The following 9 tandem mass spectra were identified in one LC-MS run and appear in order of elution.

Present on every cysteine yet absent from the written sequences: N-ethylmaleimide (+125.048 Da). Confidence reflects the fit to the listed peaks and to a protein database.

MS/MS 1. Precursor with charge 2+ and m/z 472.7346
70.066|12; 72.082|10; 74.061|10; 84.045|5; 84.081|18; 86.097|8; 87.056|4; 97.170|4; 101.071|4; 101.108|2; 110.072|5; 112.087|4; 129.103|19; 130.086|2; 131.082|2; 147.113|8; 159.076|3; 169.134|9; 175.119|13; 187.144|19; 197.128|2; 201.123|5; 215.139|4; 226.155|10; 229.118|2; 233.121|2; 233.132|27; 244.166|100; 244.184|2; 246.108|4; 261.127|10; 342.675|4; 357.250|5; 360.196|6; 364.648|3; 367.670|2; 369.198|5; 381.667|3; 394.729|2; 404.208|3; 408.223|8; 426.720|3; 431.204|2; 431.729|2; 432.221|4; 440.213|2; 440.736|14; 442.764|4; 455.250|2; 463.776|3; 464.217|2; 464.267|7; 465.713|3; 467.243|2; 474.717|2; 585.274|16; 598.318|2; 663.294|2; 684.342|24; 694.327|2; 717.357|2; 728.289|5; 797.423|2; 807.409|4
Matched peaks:
m/z 175.119: y1
m/z 369.198: y3
m/z 585.274: y5
m/z 684.342: y6
m/z 342.675: y6²⁺
m/z 797.423: y7
m/z 261.127: b2
m/z 360.196: b3
m/z 197.128: b2-CH4SO
m/z 233.132: a2
m/z 440.736: precursor-CH4SO²⁺
m/z 464.217: precursor-NH3²⁺
m/z 72.082: imm(V)
m/z 84.045: imm(E-H2O)
m/z 86.097: imm(L/I)
m/z 110.072: imm(H)
m/z 112.087: imm(R-NH3)
Match: M[Oxidation]IVSEHGR (prob. 0.99)

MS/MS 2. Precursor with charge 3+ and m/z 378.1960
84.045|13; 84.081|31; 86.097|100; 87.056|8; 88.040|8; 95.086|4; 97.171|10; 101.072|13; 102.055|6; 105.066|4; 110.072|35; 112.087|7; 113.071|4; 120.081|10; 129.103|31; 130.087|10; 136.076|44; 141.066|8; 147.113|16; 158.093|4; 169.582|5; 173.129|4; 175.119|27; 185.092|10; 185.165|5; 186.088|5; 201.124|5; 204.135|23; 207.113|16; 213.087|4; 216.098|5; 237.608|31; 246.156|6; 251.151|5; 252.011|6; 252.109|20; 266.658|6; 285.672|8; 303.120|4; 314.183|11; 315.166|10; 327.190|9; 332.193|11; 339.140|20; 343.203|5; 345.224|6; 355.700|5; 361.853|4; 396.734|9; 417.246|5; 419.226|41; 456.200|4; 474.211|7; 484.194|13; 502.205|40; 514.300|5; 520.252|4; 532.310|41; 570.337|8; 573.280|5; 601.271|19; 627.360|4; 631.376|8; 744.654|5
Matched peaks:
m/z 147.113: y1
m/z 204.135: y2
m/z 332.193: y3
m/z 419.226: y4
m/z 532.310: y5
m/z 266.658: y5²⁺
m/z 631.376: y6
m/z 252.109: b2
m/z 339.140: b3
m/z 502.205: b4
m/z 601.271: b5
m/z 129.103: y1-H2O
m/z 130.087: y1-NH3
m/z 314.183: y3-H2O
m/z 315.166: y3-NH3
m/z 514.300: y5-H2O
m/z 484.194: b4-H2O
m/z 474.211: a4
m/z 573.280: a5
m/z 158.093: internal-QG-CO
m/z 173.129: internal-LS-CO
m/z 186.088: internal-QG
m/z 201.124: internal-LS
m/z 216.098: internal-SQ
m/z 84.045: imm(Q-NH3)
m/z 84.081: imm(K-NH3)
m/z 86.097: imm(L/I)
m/z 87.056: imm(N)
m/z 101.072: imm(Q)
m/z 110.072: imm(H)
m/z 136.076: imm(Y)
Match: HNSYVLSQGK (prob. 0.99)

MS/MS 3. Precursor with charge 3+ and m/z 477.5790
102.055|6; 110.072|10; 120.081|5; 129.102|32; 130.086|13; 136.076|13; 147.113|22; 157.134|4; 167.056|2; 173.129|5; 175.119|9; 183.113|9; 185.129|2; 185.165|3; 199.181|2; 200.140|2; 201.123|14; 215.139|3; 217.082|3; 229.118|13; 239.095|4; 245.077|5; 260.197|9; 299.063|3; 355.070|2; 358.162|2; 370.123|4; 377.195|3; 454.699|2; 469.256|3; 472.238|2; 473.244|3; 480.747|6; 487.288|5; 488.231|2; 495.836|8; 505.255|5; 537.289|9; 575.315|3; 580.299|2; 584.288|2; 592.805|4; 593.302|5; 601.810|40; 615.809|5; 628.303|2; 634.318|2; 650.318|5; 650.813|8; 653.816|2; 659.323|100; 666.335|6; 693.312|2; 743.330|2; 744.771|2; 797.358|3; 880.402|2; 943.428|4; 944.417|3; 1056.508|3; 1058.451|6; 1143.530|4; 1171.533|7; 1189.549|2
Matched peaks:
m/z 147.113: y1
m/z 260.197: y2
m/z 575.315: y5
m/z 480.747: y8²⁺
m/z 537.289: y9²⁺
m/z 601.810: y10²⁺
m/z 659.323: y11²⁺
m/z 229.118: b2
m/z 358.162: b3
m/z 1171.533: b10
m/z 129.102: y1-H2O
m/z 130.086: y1-NH3
m/z 472.238: y8-NH3²⁺
m/z 592.805: y10-H2O²⁺
m/z 593.302: y10-NH3²⁺
m/z 650.318: y11-H2O²⁺
m/z 650.813: y11-NH3²⁺
m/z 201.123: a2
m/z 217.082: internal-DE-CO
m/z 245.077: internal-DE
m/z 102.055: imm(E)
Match: IDELNRDNSNLK (prob. 0.99)

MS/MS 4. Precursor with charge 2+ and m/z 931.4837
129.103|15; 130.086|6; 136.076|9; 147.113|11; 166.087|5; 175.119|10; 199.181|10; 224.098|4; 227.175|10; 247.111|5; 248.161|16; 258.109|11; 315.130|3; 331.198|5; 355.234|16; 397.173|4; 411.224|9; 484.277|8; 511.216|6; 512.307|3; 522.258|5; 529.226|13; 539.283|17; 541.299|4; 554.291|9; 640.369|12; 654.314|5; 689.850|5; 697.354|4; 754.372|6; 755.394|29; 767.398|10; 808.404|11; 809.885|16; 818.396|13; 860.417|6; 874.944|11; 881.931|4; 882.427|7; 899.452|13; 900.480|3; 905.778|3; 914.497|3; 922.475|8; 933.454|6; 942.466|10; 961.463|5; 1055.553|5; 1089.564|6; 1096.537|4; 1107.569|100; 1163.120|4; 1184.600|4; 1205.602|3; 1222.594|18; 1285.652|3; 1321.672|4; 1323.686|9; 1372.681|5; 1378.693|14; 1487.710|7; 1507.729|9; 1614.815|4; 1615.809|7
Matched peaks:
m/z 147.113: y1
m/z 248.161: y2
m/z 411.224: y3
m/z 539.283: y4
m/z 654.314: y5
m/z 767.398: y6
m/z 882.427: y7
m/z 1107.569: y9
m/z 554.291: y9²⁺
m/z 1222.594: y10
m/z 1321.672: y11
m/z 1378.693: y12
m/z 689.850: y12²⁺
m/z 1507.729: y13
m/z 754.372: y13²⁺
m/z 818.396: y14²⁺
m/z 874.944: y15²⁺
m/z 227.175: b2
m/z 355.234: b3
m/z 484.277: b4
m/z 541.299: b5
m/z 640.369: b6
m/z 755.394: b7
m/z 1323.686: b12
m/z 1614.815: b14
m/z 129.103: y1-H2O
m/z 130.086: y1-NH3
m/z 522.258: y4-NH3
m/z 1089.564: y9-H2O
m/z 809.885: y14-NH3²⁺
m/z 199.181: a2
m/z 922.475: precursor-H2O²⁺
m/z 258.109: internal-QE
m/z 315.130: internal-QEG
m/z 697.354: internal-PKDLDQ
m/z 136.076: imm(Y)
Match: LLQEGVDPKDLDQYTK (prob. 0.99)

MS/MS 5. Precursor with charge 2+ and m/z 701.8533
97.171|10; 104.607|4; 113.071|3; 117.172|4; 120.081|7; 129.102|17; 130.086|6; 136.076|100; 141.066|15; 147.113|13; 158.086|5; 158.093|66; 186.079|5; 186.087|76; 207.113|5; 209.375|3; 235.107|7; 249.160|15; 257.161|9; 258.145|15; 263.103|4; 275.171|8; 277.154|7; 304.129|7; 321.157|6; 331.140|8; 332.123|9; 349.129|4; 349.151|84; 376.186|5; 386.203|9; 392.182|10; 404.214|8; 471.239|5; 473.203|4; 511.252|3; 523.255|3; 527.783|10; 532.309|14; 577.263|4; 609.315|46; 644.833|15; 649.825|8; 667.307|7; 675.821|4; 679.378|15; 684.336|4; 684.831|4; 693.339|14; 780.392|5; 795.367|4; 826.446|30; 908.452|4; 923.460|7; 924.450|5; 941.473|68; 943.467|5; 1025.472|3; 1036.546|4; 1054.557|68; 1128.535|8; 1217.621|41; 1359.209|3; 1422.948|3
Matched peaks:
m/z 147.113: y1
m/z 275.171: y2
m/z 404.214: y3
m/z 532.309: y4
m/z 679.378: y5
m/z 826.446: y6
m/z 941.473: y7
m/z 471.239: y7²⁺
m/z 1054.557: y8
m/z 527.783: y8²⁺
m/z 1217.621: y9
m/z 609.315: y9²⁺
m/z 644.833: y10²⁺
m/z 186.087: b2
m/z 349.151: b3
m/z 577.263: b5
m/z 1128.535: b9
m/z 129.102: y1-H2O
m/z 130.086: y1-NH3
m/z 257.161: y2-H2O
m/z 258.145: y2-NH3
m/z 386.203: y3-H2O
m/z 923.460: y7-H2O
m/z 924.450: y7-NH3
m/z 1036.546: y8-H2O
m/z 331.140: b3-H2O
m/z 332.123: b3-NH3
m/z 158.093: a2
m/z 321.157: a3
m/z 693.339: precursor-NH3²⁺
m/z 207.113: internal-AY-CO
m/z 235.107: internal-AY
m/z 249.160: internal-YL-CO
m/z 263.103: internal-DF
m/z 277.154: internal-YL
m/z 376.186: internal-LDF
m/z 392.182: internal-YLD
m/z 523.255: internal-LDFF
m/z 120.081: imm(F)
m/z 136.076: imm(Y)
Match: NAYLDFFKEQK (prob. 0.99)

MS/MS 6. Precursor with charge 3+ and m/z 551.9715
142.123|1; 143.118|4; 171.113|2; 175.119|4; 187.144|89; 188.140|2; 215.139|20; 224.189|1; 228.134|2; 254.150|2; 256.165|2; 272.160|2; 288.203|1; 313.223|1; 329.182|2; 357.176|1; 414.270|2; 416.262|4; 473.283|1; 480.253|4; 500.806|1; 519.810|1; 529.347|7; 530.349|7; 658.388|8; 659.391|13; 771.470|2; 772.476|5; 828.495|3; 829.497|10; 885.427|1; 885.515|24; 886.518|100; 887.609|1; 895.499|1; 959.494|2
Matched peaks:
m/z 175.119: y1
m/z 473.283: y4
m/z 959.494: y8
m/z 480.253: y8²⁺
m/z 256.165: b3
m/z 895.499: y8-CH4SO
Match: VGVVSPGVPM[Oxidation]EIALNR (prob. 0.90)

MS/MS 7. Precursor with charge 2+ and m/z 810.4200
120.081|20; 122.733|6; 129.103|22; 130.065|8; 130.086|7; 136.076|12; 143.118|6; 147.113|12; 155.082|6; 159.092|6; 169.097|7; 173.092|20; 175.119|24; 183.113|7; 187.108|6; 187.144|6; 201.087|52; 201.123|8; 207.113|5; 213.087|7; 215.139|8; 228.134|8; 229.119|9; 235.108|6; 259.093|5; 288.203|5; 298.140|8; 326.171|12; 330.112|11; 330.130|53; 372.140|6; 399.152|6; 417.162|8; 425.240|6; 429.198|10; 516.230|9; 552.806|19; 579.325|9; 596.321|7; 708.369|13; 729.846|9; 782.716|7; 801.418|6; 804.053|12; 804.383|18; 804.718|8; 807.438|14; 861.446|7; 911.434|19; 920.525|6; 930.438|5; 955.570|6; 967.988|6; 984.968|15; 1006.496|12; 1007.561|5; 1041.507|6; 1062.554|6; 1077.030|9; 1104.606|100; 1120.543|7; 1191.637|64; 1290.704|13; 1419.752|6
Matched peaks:
m/z 175.119: y1
m/z 579.325: y4
m/z 708.369: y5
m/z 807.438: y6
m/z 920.525: y7
m/z 1007.561: y8
m/z 1104.606: y9
m/z 552.806: y9²⁺
m/z 1191.637: y10
m/z 596.321: y10²⁺
m/z 1290.704: y11
m/z 1419.752: y12
m/z 201.087: b2
m/z 330.130: b3
m/z 429.198: b4
m/z 516.230: b5
m/z 1041.507: b10
m/z 173.092: a2
m/z 801.418: precursor-H2O²⁺
m/z 169.097: internal-VS-H2O
m/z 183.113: internal-SL-H2O
m/z 187.108: internal-VS
m/z 201.123: internal-SL
m/z 229.119: internal-EV
m/z 259.093: internal-EE
m/z 136.076: imm(Y)
Match: AEEVSPSLVEQLYR (prob. 0.99)

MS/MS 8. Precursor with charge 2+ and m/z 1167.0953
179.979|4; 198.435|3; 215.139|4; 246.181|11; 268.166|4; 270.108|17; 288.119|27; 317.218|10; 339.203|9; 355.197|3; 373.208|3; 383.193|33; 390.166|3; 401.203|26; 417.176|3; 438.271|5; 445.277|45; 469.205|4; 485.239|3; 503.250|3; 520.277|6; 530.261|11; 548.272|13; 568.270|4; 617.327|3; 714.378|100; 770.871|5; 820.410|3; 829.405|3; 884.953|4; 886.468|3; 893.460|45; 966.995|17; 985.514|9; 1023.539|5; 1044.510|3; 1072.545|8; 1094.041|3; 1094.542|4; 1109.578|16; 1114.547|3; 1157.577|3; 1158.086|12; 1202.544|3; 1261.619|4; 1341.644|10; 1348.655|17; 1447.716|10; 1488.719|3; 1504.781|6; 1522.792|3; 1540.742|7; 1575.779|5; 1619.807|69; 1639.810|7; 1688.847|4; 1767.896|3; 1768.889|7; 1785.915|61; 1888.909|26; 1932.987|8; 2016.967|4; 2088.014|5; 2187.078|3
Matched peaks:
m/z 246.181: y2
m/z 317.218: y3
m/z 445.277: y5
m/z 617.327: y7
m/z 714.378: y8
m/z 829.405: y9
m/z 985.514: y10
m/z 1114.547: y11
m/z 1261.619: y12
m/z 1447.716: y14
m/z 1575.779: y15
m/z 1688.847: y16
m/z 1785.915: y17
m/z 893.460: y17²⁺
m/z 1932.987: y18
m/z 966.995: y18²⁺
m/z 1023.539: y19²⁺
m/z 1109.578: y21²⁺
m/z 288.119: b3
m/z 401.203: b4
m/z 548.272: b5
m/z 886.468: b8
m/z 1504.781: b13
m/z 1619.807: b14
m/z 1888.909: b17
m/z 2016.967: b19
m/z 2088.014: b20
m/z 1044.510: b20²⁺
m/z 2187.078: b21
m/z 1094.041: b21²⁺
m/z 1767.896: y17-H2O
m/z 1768.889: y17-NH3
m/z 884.953: y17-NH3²⁺
m/z 270.108: b3-H2O
m/z 383.193: b4-H2O
m/z 530.261: b5-H2O
m/z 373.208: a4
m/z 520.277: a5
m/z 1158.086: precursor-H2O²⁺
m/z 215.139: internal-TL
m/z 339.203: internal-PLQ
m/z 438.271: internal-PLQV
m/z 469.205: internal-PGDGAA
m/z 1094.542: b21²⁺ M+1
Match: DATLFPLQVSFERDPGDGAAVK (prob. 0.99)

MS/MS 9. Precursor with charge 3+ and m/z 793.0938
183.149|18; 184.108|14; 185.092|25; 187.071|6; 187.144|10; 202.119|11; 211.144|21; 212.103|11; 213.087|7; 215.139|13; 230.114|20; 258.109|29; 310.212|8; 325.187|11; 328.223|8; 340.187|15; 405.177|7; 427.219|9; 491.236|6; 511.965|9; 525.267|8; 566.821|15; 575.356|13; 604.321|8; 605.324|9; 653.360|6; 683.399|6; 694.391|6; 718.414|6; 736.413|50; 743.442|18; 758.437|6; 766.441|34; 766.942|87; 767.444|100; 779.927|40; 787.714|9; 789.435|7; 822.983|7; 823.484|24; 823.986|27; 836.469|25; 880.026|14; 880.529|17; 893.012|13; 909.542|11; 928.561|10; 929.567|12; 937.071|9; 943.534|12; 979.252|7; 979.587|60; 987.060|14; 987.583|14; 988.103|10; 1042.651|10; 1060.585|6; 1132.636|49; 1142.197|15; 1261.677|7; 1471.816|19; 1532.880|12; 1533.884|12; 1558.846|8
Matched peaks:
m/z 1132.636: y9
m/z 566.821: y9²⁺
m/z 1261.677: y10
m/z 1471.816: y12
m/z 736.413: y12²⁺
m/z 1558.846: y13
m/z 779.927: y13²⁺
m/z 836.469: y14²⁺
m/z 893.012: y15²⁺
m/z 943.534: y16²⁺
m/z 987.060: y17²⁺
m/z 1060.585: y18²⁺
m/z 258.109: b3
m/z 405.177: b4
m/z 230.114: a3
m/z 310.212: internal-TLL-H2O
m/z 328.223: internal-TLL
m/z 340.187: internal-PLE
m/z 427.219: internal-SPLE
Match: AGEFSTLLSPLEPEYKQVLQK (prob. 0.90)

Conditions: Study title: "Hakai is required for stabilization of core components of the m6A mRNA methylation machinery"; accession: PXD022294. Sample organism: Drosophila melanogaster. Experimental condition: strain: S2R+; material: cells; genotype: control knockdown (lacZ dsRNA). Digestion was done with trypsin. Instrument: Q Exactive Plus; fragmentation: HCD.